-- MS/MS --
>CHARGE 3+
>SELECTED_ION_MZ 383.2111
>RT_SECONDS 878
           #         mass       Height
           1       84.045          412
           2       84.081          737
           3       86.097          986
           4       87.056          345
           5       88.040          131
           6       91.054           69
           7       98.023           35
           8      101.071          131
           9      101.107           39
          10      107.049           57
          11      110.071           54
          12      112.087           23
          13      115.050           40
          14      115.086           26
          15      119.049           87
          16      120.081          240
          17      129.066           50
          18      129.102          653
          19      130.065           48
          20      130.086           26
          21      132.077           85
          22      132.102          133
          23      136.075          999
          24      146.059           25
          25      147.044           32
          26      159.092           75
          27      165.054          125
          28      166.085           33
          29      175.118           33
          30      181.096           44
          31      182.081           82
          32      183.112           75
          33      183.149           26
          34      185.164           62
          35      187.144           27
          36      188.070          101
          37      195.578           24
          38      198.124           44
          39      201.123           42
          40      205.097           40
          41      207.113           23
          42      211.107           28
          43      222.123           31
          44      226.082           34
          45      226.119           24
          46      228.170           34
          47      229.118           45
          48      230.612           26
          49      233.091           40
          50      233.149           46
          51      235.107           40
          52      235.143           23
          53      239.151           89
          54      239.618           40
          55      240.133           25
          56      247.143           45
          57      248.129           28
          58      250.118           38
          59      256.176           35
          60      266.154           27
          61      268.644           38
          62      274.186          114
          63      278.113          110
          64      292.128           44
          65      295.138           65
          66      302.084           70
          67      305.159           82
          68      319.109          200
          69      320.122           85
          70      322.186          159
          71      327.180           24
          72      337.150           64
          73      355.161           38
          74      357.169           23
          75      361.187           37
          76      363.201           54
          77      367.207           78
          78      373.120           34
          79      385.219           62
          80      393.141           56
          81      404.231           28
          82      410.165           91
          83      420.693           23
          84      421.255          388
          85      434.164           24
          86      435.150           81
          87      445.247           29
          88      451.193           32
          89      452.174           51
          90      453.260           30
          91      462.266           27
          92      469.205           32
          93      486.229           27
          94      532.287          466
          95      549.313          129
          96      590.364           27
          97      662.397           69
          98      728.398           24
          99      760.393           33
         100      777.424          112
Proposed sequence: NQKDLQVRF
Posterior probability: 99%
Formula: C50H82N16O15
Precursor error: -2.7 ppm
Share of listed intensity explained: 46%
Bonds covered: 7 of 8
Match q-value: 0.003
Protein match: UDP-glucose:glycoprotein glucosyltransferase 2 (UGGT2, Q9NYU1)
Order not shown by the fragments: N1-Q2
Peak labels:
84.045 → immonium Q-NH3
84.081 → immonium K-NH3
86.097 → immonium L/I
87.056 → a1
88.040 → immonium D
101.071 → immonium Q
101.107 → immonium K
112.087 → immonium R-NH3
120.081 → immonium F
166.085 → y1
226.082 → b2-NH3
235.107 → b4-NH3^2
305.159 → y2-NH3
322.186 → y2
404.231 → y3-NH3
421.255 → y3
453.260 → y7^2
469.205 → b4-NH3
486.229 → b4
532.287 → y4-NH3
549.313 → y4
662.397 → y5
760.393 → y6-NH3
777.424 → y6

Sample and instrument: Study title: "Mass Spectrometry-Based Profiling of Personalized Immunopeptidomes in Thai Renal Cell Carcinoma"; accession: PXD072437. Sample origin: Homo sapiens. Sample details: material: kidney tumour tissue; clinical group: renal cell carcinoma; extract: HLA class I immunopeptides (W6/32 immunoprecipitation); fraction: 2. These peptides were analyzed without prior protease digestion. Run on Q Exactive HF.